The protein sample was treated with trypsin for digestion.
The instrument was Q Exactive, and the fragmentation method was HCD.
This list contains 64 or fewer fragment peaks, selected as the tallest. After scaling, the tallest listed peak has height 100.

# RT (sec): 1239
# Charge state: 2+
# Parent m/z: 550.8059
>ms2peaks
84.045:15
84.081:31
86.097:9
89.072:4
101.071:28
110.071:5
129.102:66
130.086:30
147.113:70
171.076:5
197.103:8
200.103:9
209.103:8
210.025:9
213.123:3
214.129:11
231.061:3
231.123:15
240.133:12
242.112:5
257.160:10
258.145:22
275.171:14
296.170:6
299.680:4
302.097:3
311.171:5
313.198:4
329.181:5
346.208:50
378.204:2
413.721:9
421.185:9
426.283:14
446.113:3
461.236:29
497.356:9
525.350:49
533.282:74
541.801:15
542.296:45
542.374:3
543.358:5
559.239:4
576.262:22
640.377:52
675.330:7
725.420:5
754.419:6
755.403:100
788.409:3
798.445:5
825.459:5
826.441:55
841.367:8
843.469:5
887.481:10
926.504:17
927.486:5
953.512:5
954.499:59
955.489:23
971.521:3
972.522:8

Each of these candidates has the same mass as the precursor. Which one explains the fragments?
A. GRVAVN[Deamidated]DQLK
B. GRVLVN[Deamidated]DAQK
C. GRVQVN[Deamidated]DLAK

Answer: B
b and y ion matches: 6 for A, 18 for B and 6 for C.

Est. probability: 0.99
Matched peaks:
* 84.045 = immonium Q-NH3
* 84.081 = immonium K-NH3
* 86.097 = immonium L/I
* 101.071 = immonium Q
* 129.102 = y1-H2O
* 130.086 = y1-NH3
* 147.113 = y1
* 197.103 = b2-NH3
* 200.103 = internal AQ
* 214.129 = b2
* 231.061 = internal N[Deamidated]D
* 257.160 = y2-H2O
* 258.145 = y2-NH3
* 275.171 = y2
* 296.170 = b3-NH3
* 302.097 = internal N[Deamidated]DA
* 313.198 = b3
* 329.181 = y3-NH3
* 346.208 = y3
* 378.204 = b7²⁺
* 413.721 = b8²⁺
* 426.283 = b4
* 461.236 = y4
* 497.356 = a5
* 525.350 = b5
* 541.801 = precursor-H2O²⁺
* 542.296 = precursor-NH3²⁺
* 559.239 = y5-NH3
* 576.262 = y5
* 640.377 = b6
* 675.330 = y6
* 755.403 = b7
* 788.409 = y7
* 798.445 = a8
* 826.441 = b8
* 887.481 = y8
* 926.504 = a9
* 954.499 = b9